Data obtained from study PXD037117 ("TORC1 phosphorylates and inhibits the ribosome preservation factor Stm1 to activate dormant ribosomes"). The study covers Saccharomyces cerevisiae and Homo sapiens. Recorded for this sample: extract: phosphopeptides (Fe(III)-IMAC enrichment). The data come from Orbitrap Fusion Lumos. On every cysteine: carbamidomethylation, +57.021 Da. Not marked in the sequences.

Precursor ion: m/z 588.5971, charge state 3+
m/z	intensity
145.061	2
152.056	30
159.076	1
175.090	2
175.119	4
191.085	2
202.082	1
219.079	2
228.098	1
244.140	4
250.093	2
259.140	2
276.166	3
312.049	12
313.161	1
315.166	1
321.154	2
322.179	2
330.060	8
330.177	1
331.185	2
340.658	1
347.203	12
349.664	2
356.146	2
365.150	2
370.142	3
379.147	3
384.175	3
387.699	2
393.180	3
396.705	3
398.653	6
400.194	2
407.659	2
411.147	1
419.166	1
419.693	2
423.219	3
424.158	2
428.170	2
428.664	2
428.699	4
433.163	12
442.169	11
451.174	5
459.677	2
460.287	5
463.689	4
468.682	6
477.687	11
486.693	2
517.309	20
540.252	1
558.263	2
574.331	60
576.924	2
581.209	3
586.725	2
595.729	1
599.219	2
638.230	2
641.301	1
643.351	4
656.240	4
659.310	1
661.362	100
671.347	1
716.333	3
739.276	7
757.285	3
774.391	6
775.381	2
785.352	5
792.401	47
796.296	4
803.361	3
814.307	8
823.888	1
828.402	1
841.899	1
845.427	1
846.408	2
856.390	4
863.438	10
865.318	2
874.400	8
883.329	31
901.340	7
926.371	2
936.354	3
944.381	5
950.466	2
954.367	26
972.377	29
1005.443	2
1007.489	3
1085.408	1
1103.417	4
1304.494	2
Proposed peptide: RSS(+79.97)STGTGSAMSGGLATR, 65%; else RSSS(+79.97)TGTGSAMSGGLATR, 15%; else RS(+79.97)SSTGTGSAMSGGLATR, 10%
Matched peaks (best match): 145.061 int. GS, 159.076 int. TG, 175.119 y1, 191.085 int. MS-CO, 202.082 int. SGG, 219.079 int. MS, 244.140 b2, 259.140 y2-NH3, 276.166 y2, 313.161 b3-H3PO4, 315.166 int. SGGL, 322.179 y7-H2O 2+, 330.177 y3-NH3, 331.185 y7 2+, 347.203 y3, 370.142 b7-H2O 2+, 379.147 b7 2+, 387.699 y8-H2O 2+, 396.705 y8 2+, 398.653 b8-H2O 2+, 400.194 b4-H3PO4, 407.659 b8 2+, 423.219 y9-H2O 2+, 442.169 b9-H2O 2+, 451.174 b9 2+, 460.287 y4, 477.687 b10-H2O 2+, 486.693 b10 2+, 517.309 y5, 558.263 b6-H3PO4, 574.331 y6, 581.209 b5-H2O, 586.725 b12-H2O 2+, 595.729 b12 2+, 599.219 b5, 638.230 b6-H2O, 643.351 y7-H2O, 656.240 b6, 659.310 b7-H3PO4, 661.362 y7, 716.333 b8-H3PO4, 739.276 b7-H2O, 757.285 b7, 774.391 y8-H2O, 775.381 y8-NH3, 792.401 y8, 796.296 b8-H2O, 803.361 b9-H3PO4, 814.307 b8, 845.427 y9-H2O, 846.408 y9-NH3, 863.438 y9, 874.400 b10-H3PO4, 883.329 b9-H2O, 901.340 b9, 944.381 a10, 950.466 y10, 954.367 b10-H2O, 972.377 b10, 1005.443 b11-H3PO4, 1007.489 y11, 1085.408 b11-H2O, 1103.417 b11, 1304.494 b14